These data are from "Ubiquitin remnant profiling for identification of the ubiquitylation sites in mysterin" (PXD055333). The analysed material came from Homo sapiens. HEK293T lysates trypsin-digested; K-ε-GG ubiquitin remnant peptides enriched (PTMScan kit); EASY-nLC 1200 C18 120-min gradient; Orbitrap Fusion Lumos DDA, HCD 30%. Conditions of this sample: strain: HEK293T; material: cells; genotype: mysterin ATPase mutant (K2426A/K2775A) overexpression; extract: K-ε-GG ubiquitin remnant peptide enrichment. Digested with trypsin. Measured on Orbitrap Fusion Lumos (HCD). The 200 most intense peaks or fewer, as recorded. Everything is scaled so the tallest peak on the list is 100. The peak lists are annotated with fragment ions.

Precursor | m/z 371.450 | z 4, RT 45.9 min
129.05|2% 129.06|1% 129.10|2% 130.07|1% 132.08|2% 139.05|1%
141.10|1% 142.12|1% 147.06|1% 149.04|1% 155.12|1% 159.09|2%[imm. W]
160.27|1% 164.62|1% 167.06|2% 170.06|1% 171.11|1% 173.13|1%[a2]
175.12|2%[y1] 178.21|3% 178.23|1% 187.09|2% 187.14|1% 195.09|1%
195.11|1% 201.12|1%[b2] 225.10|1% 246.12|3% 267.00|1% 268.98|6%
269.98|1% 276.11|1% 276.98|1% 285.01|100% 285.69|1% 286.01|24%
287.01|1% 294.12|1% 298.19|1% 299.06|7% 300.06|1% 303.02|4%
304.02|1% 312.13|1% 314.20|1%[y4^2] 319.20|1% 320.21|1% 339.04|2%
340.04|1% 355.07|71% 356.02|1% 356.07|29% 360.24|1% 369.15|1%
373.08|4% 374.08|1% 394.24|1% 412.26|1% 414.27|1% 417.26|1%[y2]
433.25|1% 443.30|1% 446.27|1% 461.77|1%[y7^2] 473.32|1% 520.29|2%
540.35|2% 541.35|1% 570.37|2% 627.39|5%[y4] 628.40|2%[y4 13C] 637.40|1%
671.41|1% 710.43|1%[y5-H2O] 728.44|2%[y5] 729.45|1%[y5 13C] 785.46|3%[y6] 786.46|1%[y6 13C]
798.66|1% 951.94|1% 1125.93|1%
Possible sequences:
* LSWSSHGTPLK[GG]R (90%)
Chemical formula: C65H103N21O19; Intensity explained: 7%; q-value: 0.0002; Protein match: Ubiquitin carboxyl-terminal hydrolase 30 (USP30, Q70CQ3); Protein's organism: Homo sapiens; Stretches of unproven order: L1-S2, W3-S5, P9-L10